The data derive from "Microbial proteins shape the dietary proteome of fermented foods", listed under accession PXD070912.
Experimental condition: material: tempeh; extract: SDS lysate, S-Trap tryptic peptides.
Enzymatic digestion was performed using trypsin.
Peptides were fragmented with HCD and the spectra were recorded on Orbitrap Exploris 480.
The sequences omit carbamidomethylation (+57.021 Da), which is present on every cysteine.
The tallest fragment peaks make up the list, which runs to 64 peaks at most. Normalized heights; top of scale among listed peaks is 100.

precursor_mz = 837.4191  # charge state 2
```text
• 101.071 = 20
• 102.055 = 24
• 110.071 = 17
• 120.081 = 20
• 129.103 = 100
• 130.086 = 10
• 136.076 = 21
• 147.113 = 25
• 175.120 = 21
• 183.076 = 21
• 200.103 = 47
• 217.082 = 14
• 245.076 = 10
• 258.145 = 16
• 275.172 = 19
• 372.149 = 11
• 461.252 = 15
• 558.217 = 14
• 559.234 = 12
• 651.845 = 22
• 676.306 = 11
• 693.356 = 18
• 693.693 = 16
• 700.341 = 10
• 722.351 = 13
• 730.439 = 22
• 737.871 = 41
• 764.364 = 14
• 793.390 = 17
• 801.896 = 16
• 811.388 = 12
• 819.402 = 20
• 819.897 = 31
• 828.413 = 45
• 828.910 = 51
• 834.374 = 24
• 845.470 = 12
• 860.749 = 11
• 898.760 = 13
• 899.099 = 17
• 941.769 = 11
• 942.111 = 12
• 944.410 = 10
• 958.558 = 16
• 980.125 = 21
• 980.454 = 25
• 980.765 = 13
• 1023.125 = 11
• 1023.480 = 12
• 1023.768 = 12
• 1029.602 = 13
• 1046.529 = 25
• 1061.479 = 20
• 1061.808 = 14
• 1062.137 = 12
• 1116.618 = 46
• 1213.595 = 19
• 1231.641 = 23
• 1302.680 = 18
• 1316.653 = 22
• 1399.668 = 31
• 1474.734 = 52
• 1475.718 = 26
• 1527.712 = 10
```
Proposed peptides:
1) AQGDADSALDRLWQK: 99%
Mods: none; Formula: C71H112N22O25; Theoretical neutral mass: 1672.8169 Da; Share of listed intensity explained: 58%; Backbone bonds with an ion: 12 of 14; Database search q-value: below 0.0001; Residues whose order the peaks leave open: G3-D4, R11-L12
Identified fragments: 147.113 is y1; 275.172 is y2; 461.252 is y3; 730.439 is y5; 845.470 is y6; 958.558 is y7; 1029.602 is y8; 1116.618 is y9; 1231.641 is y10; 1302.680 is y11; 651.845 is y11++; 1474.734 is y13; 737.871 is y13++; 801.896 is y14++; 200.103 is b2; 372.149 is b4; 558.217 is b6; 944.410 is b10; 1213.595 is b12; 1399.668 is b13; 700.341 is b13++; 1527.712 is b14; 764.364 is b14++; 129.103 is y1-H2O; 130.086 is y1-NH3; 258.145 is y2-NH3; 793.390 is y14-NH3++; 183.076 is b2-NH3; 828.413 is prec-H2O++; 828.910 is prec-NH3++; 101.071 is Imm-Q